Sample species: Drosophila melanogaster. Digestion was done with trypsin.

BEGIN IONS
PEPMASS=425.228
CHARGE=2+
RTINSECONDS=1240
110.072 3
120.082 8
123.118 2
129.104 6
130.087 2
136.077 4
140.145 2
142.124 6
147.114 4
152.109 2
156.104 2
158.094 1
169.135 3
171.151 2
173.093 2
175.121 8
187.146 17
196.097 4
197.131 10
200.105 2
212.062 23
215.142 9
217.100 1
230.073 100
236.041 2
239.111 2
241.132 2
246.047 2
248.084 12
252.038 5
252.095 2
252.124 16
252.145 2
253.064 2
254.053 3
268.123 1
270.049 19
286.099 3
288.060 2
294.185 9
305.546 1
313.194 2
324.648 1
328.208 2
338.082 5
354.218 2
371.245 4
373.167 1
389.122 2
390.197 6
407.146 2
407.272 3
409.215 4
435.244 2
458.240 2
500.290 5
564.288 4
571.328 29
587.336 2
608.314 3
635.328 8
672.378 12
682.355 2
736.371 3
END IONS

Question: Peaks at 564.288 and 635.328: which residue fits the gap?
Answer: Gap of 71.040 observed, consistent with residue mass 71.037 for alanine (A).

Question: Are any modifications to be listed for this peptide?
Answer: Yep: oxidation on M6.

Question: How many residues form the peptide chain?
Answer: 7 residues long.

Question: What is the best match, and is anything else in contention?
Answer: LTAELM[Oxidation]R, probability 99%

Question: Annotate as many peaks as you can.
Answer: 571.33 is y5-CH4SO, 187.15 is a2, 672.38 is y6-CH4SO, 197.13 is b2-H2O, 215.14 is b2, 175.12 is y1, 635.33 is y5, 500.29 is y4-CH4SO, 371.25 is y3-CH4SO, 564.29 is y4, 736.37 is y6, 435.24 is y3, 158.09 is y1-NH3

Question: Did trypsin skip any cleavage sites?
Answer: No, none.